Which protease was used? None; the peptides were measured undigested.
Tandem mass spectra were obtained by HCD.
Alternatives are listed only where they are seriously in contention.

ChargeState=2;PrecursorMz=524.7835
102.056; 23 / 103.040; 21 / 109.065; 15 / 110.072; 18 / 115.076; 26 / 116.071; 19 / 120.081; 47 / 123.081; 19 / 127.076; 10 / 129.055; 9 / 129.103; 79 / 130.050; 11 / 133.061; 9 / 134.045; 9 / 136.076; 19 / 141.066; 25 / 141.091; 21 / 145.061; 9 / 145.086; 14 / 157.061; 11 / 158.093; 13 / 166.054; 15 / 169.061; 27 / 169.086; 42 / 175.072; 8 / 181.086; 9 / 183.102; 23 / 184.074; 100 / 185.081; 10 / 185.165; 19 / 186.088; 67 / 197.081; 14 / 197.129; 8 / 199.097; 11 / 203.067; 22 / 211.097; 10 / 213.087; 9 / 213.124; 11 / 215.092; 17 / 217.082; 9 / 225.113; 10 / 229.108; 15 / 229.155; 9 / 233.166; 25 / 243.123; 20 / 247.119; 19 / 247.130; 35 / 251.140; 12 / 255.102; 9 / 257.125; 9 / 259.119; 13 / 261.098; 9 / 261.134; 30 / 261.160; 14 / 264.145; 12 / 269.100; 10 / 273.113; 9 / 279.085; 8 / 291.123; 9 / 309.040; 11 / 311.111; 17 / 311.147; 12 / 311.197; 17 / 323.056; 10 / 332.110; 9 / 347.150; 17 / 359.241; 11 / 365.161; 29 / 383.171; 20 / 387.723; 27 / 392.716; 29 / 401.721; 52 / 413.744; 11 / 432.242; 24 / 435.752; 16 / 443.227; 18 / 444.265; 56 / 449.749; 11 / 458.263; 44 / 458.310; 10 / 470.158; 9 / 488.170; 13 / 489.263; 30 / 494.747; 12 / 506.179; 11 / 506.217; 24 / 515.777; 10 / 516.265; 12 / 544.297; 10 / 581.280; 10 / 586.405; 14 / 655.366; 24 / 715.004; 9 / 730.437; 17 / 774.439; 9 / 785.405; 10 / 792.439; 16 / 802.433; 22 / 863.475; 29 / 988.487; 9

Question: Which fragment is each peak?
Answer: 134.045 [y1]; 247.130 [y2]; 792.439 [y6]; 863.475 [y7]; 432.242 [y7 2+]; 489.263 [y8 2+]; 186.088 [b2]; 257.125 [b3]; 655.366 [b6]; 802.433 [b7]; 401.721 [b7 2+]; 458.263 [b8 2+]; 169.061 [b2-NH3]; 785.405 [b7-NH3]; 392.716 [b7-H2O 2+]; 449.749 [b8-NH3 2+]; 158.093 [a2]; 774.439 [a7]; 515.777 [precursor-H2O 2+]; 516.265 [precursor-NH3 2+]; 120.081 [imm. F]

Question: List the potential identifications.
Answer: ANANRKFLD
Certainty: near certain, 99%

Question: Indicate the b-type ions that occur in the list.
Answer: b2, b3, b6, b7 and b8.

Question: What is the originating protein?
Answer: V-type proton ATPase subunit E 1 (Atp6v1e1, P50518), residues 218 to 226.

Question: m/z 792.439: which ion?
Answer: The ion y6 gives the peak at m/z 792.439; it corresponds to the last 6 residues (NRKFLD), charge 1+.